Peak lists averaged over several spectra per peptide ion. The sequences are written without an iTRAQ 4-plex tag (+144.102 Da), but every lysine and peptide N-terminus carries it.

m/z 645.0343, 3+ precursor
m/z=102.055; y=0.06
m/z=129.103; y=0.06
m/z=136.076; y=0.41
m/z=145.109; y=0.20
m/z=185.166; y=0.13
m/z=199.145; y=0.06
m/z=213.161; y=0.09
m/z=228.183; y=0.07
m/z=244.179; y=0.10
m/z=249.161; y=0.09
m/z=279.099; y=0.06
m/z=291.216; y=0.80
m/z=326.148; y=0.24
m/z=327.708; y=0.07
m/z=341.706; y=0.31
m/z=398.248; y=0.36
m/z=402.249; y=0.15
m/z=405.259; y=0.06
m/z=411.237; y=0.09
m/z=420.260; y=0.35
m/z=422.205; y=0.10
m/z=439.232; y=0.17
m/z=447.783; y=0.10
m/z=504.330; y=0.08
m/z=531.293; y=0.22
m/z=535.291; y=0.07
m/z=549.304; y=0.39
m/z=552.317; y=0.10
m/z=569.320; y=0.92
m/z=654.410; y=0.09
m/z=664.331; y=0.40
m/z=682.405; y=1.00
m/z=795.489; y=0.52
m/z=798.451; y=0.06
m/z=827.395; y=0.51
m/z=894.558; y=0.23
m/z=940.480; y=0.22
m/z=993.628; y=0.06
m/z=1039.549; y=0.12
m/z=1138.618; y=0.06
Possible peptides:
#1 VPGGNILVVLYDEEK - 0.99
Molecular formula: C83[13C]6H145N19[15N]2O26 | Monoisotopic mass: 1932.0812 Da | Matched intensity: 87% | Source protein: Profilin (Pfn, Q8I2J4) | Organism: Plasmodium falciparum | Stretches of unproven order: P2-N5
Peak identities:
Imm-E: 102.055
Imm-Y: 136.076
intact tag: 145.109
int LV-28: 185.166
int VV: 199.145
int LV: 213.161
b1: 244.179
int YD: 279.099
y1: 291.216
int PGGN: 326.148
int GNIL: 398.248
y2-18: 402.249
y2: 420.260
int PGGNI: 439.232
y3-18: 531.293
y3: 549.304
int PGGNIL: 552.317
b5: 569.320
a6: 654.410
y4: 664.331
b6: 682.405
b7: 795.489
y5: 827.395
b8: 894.558
y6: 940.480
b9: 993.628
y7: 1039.549
y8: 1138.618

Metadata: Species sampled: Plasmodium falciparum. Fragmentation by HCD.